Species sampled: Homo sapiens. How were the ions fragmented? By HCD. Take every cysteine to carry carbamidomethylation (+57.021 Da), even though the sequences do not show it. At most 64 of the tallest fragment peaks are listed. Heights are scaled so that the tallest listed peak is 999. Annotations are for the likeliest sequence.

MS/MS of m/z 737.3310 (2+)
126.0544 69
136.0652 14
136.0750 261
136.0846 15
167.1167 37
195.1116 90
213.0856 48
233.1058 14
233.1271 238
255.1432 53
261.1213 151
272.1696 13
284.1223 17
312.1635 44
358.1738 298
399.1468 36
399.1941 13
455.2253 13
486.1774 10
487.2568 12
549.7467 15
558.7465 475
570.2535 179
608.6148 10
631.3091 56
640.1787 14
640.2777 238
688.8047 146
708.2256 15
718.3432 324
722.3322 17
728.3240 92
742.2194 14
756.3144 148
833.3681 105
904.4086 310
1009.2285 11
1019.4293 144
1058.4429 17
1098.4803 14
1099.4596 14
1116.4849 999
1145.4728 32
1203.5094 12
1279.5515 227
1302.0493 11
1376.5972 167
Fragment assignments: 272.17 (y2); 487.26 (y5); 631.31 (y7); 718.34 (y8); 833.37 (y9); 904.41 (y10); 1019.43 (y11); 1116.48 (y12); 558.75 (y12²⁺); 1279.55 (y13); 640.28 (y13²⁺); 1376.60 (y14); 688.80 (y14²⁺); 195.11 (b2); 358.17 (b3); 455.23 (b4); 570.25 (b5); 756.31 (b7); 1058.44 (b11); 1145.47 (b12); 255.14 (y2-NH3); 312.16 (y3-NH3); 399.19 (y4-NH3); 1098.48 (y12-H2O); 1099.46 (y12-NH3); 549.75 (y12-H2O²⁺); 167.12 (a2); 728.32 (precursor-H2O²⁺); 213.09 (int PD); 233.13 (int PY-CO); 261.12 (int PY); 284.12 (int PDA); 399.15 (int PDAD); 486.18 (int PDADS); 136.08 (immonium Y)
Best match: PPYPDADSGSASGPR - 99%
Mods: none
Molecular formula: C62H92N18O24
Intensity explained: 96%
Cleavages seen: 12 of 14